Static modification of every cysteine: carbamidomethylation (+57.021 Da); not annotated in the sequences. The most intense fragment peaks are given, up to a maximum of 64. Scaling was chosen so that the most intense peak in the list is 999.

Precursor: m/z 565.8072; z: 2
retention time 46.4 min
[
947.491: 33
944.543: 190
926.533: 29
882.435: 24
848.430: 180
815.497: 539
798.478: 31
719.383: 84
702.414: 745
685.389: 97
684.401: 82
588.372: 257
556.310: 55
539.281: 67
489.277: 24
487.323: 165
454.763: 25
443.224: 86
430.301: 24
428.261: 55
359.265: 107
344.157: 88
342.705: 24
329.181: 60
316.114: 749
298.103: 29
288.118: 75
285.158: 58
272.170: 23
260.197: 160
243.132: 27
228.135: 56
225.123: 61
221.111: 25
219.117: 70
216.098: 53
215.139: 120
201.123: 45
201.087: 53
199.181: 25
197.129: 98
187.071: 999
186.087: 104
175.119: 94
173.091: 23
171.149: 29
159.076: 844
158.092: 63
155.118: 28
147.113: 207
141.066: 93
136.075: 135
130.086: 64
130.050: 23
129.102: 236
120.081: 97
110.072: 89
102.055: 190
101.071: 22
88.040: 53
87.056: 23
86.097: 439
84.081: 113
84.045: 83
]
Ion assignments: y1 147.113 | y2 260.197 | y3 359.265 | y4 430.301 | y5 487.323 | y6 588.372 | y7 702.414 | y8 815.497 | y9 944.543 | b2 187.071 | b3 316.114 | y1-H2O 129.102 | y1-NH3 130.086 | y7-H2O 684.401 | y7-NH3 685.389 | y7-H2O^2 342.705 | y8-NH3 798.478 | y9-H2O 926.533 | b3-H2O 298.103 | a1 88.040 | a2 159.076 | a3 288.118 | AE-CO internal 173.091 | AE internal 201.087 | EI-CO internal 215.139 | NT internal 216.098 | EI-H2O internal 225.123 | IN internal 228.135 | EI internal 243.132 | INT internal 329.181 | NTGA internal 344.157 | imm(E-H2O) 84.045 | imm(K-NH3) 84.081 | imm(L/I) 86.097 | imm(N) 87.056 | imm(E) 102.055
Sequence: DAEINTGAVLK
Confidence: very high, 99%
Not ruled out: none close
Modifications: none; Chemical formula: C48H83N13O18; Calculated monoisotopic mass: 1129.5979 Da; Precursor error: +1.7 ppm; Intensity explained: 80%; Bond coverage: 9 of 10; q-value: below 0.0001; Protein match: Eukaryotic translation initiation factor 3 subunit C (A0A7M7QF20); Species: Nasonia vitripennis

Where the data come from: Derived from Nasonia vitripennis. The protease used was trypsin. Tandem mass spectra were obtained on Q Exactive HF.